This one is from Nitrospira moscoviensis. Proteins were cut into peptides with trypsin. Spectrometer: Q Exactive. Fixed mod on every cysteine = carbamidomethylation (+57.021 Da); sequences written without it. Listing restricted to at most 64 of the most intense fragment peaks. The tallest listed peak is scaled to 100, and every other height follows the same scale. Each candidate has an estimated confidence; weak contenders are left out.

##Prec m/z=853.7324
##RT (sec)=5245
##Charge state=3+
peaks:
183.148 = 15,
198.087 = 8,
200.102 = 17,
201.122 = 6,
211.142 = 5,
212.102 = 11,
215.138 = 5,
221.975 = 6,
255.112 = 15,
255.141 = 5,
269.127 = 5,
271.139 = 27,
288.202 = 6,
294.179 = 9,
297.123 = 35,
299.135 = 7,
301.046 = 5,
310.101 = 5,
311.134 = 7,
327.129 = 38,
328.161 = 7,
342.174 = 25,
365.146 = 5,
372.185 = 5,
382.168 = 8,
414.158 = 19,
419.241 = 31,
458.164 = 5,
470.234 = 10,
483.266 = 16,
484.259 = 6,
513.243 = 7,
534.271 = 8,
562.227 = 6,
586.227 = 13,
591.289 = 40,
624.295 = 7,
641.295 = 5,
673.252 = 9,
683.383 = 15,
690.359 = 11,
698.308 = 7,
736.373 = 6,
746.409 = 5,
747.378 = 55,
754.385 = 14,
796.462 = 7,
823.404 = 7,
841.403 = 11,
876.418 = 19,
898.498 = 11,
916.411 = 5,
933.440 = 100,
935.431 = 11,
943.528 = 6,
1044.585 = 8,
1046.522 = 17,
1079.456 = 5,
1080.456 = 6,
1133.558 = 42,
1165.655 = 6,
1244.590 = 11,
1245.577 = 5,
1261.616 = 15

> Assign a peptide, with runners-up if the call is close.
AAQAQGGGISPNDMQSLGEGVGDMLR
Probability: 99%
Other possibilities: none

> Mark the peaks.
200.102: int. AQ, 201.122: int. IS, 212.102: int. PN, 271.139: b3, 288.202: y2, 299.135: int. SPN, 327.129: int. PND, 328.161: int. QAQ, 342.174: b4, 414.158: int. SPND, 419.241: y3, 458.164: int. PNDM, 470.234: b5, 534.271: y4, 586.227: int. PNDMQ, 591.289: y5, 641.295: b8, 690.359: y6, 736.373: b9-H2O, 747.378: y7, 754.385: b9, 823.404: b10-H2O, 841.403: b10, 876.418: y8, 916.411: y9-NH3, 933.440: y9, 1046.522: y10, 1133.558: y11, 1244.590: y25++, 1261.616: y12